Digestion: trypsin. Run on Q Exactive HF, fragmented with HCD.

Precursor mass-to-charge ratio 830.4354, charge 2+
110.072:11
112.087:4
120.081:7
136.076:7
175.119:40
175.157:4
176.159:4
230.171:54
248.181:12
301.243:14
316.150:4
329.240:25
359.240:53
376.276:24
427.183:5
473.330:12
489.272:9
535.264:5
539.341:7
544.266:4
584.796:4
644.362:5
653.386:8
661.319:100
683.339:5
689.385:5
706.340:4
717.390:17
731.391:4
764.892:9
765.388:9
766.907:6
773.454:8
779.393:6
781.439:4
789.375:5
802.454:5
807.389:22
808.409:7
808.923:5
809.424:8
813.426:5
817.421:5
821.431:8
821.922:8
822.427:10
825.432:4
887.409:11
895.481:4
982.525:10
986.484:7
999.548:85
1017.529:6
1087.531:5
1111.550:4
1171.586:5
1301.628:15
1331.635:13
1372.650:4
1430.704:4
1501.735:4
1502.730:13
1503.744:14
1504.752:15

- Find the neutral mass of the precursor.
  1658.856 Da = 2 × (m/z − 1.00728).

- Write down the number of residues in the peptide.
  A total of 13 residues.

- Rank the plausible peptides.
  [TMT6plex]-VC[Carbamidomethyl]GDPEVTVDALR 99%

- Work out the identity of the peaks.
  175.12  y_1+
359.24  y_3+
773.45  y_7+
999.55  y_9+
1331.64  y_12+
329.24  b_1+
489.27  b_2+
661.32  b_4+
887.41  b_6+
986.48  b_7+
1087.53  b_8+
1301.63  b_10+
982.53  y_9-NH3+
301.24  a_1+
821.43  precursor-H2O++
821.92  precursor-NH3++
316.15  int TVD
112.09  Imm-R-NH3
230.17  cleaved tag
822.43  precursor-NH3++ 13C

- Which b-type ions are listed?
  b1, b2, b4, b6, b7, b8 and b10.